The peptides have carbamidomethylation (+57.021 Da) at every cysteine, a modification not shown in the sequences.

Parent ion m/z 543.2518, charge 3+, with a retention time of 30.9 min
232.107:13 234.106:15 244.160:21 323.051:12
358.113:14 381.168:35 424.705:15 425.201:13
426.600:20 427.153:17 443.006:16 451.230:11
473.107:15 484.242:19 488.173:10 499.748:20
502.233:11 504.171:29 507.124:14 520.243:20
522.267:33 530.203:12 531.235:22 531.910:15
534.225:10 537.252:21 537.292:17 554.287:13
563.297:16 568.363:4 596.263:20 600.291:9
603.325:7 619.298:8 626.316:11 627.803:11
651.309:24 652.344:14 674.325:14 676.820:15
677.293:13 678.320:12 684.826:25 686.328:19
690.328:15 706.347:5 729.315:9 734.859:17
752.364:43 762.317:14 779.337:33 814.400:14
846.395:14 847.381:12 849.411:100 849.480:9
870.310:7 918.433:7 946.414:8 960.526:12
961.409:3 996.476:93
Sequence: CVDEKFPTEAFER (firm)
Modifications: only the fixed ones
Monoisotopic mass: 1626.7348 Da
Error: -0.8 ppm
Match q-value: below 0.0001
Order not fixed by the main ion series: C1-V2, D3-E4, F11-R13
Explained peaks: b6-18(2+) = 381.17, y3 = 451.23, b4 = 504.17, int. DEKF = 520.24, y4 = 522.27, parent-18(3+) = 537.25, y5 = 651.31, y11(2+) = 684.83, y6 = 752.36, b6-17 = 762.32, b6 = 779.34, y7 = 849.41, y8 = 996.48

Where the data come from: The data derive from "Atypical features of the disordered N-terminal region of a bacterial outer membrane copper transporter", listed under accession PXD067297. The biological material was derived from Caulobacter vibrioides NA1000. The sample: strain: NA1000; medium: PYE. Proteins were proteolysed with trypsin. The instrument used was timsTOF Pro.